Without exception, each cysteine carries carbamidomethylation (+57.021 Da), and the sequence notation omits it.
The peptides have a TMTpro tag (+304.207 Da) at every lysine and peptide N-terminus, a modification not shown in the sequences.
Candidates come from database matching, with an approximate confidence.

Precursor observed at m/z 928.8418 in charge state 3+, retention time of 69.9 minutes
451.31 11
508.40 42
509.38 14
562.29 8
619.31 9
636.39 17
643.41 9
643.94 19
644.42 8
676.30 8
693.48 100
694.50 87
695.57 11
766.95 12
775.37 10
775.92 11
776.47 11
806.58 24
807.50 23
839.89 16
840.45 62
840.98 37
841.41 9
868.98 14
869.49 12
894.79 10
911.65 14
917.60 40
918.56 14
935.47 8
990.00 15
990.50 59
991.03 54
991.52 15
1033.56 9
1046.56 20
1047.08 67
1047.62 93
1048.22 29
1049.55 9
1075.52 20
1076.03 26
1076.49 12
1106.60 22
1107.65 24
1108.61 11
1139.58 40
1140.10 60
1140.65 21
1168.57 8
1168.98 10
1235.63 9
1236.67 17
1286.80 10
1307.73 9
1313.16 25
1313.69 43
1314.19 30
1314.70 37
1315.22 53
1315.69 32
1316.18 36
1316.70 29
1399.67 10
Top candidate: KAGAWYTYEGDQLGQGK, very high
Modifications: only the fixed ones | Molecular formula: C108[13C]21H197N25[15N]6O36 | Theoretical neutral mass: 2783.5064 Da | Intensity explained: 29% | Backbone bonds with an ion: 9 of 16 | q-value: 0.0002
Ion assignments:
451.31  y1 +K
508.40  y2 +G
636.39  y3 +Q
693.48  y4 +G
806.58  y5 +L
1049.55  y7 +DQ
1106.60  y8 +G
1235.63  y9 +E
643.41  b6++
775.92  b8++ +TY
840.45  b9++ +E
990.50  b12++ +GDQ
1046.56  b13++ +L
1075.52  b14++ +G
1139.58  b15++ +Q
509.38  y2 iso1

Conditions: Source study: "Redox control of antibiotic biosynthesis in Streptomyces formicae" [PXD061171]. Sample source (organism): Streptomyces formicae. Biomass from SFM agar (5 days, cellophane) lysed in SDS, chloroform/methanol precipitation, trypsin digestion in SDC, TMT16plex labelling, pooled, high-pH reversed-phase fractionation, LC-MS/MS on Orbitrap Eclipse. Cleaved with trypsin. Acquisition details: instrument Orbitrap Eclipse, fragmentation CID. Low-resolution MS/MS; allow 0.5 m/z on fragment masses.